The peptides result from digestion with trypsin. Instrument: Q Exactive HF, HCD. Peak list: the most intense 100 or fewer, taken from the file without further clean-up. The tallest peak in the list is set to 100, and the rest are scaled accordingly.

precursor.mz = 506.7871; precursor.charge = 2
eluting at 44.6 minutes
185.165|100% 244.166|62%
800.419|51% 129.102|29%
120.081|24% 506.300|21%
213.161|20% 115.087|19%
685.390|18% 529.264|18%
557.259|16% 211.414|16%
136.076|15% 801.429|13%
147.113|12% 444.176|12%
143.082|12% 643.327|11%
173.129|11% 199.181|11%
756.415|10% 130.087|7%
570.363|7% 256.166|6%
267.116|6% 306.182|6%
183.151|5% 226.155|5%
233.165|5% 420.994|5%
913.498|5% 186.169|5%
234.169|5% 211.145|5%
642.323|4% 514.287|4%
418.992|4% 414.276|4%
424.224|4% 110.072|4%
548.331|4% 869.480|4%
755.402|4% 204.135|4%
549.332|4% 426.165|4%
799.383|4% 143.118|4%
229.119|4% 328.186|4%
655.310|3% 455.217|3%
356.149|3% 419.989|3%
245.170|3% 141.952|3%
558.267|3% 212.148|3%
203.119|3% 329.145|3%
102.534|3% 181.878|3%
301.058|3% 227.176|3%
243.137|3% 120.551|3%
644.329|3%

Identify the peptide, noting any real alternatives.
{"VIDN(deam)GVGIPK": 0.99}

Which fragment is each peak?
y1-H2O 129.102
y1-NH3 130.087
y1 147.113
internal-IP-CO 183.151
a2 185.165
a2 isotope 186.169
internal-IP 211.145
b2 213.161
y2-H2O 226.155
internal-ID 229.119
y2 244.166
y2 isotope 245.170
b3 328.186
internal-N(deam)GVG 329.145
y4 414.276
y6 570.363
y7 685.390
y8 800.419
y8 isotope 801.429
y9 913.498

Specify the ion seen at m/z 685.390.
m/z 685.390, ion y7, the last 7 residues (NGVGIPK), charge 1+.

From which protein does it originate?
histidine kinase (CD630_26370, Q182X0), residues 355 to 364.